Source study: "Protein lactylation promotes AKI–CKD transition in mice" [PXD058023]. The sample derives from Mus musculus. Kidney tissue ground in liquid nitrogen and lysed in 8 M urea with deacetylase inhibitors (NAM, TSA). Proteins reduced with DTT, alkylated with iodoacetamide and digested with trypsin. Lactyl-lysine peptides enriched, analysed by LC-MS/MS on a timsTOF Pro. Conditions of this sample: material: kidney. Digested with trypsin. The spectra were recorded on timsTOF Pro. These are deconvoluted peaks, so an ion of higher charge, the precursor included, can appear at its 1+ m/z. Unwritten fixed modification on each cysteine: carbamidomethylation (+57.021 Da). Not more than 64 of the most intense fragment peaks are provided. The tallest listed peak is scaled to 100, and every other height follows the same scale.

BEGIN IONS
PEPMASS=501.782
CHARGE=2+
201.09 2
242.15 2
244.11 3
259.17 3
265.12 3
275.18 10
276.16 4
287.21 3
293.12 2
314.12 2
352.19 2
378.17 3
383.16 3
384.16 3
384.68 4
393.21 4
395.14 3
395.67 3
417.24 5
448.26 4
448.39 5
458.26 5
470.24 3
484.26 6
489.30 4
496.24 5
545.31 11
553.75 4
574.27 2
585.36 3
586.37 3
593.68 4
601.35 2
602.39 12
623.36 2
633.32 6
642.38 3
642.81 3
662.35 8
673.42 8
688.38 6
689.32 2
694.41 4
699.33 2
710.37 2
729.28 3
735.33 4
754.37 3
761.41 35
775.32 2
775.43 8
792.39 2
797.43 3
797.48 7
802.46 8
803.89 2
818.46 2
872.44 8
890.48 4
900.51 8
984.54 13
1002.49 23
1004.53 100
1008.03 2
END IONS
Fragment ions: 275.18 y2 +QK, 489.30 y3 +K[hydroxyisobutyryl], 602.39 y4 +L, 673.42 y5 +A, 802.46 y6 +E, 201.09 b2 +EA, 585.36 y4-NH3, 383.16 b4-H2O, 496.24 b5-H2O, 710.37 b6-H2O
Rank 1: EAEALK[hydroxyisobutyryl]QK
Probability: 0.40
Precursor neutral mass: 1001.549 Da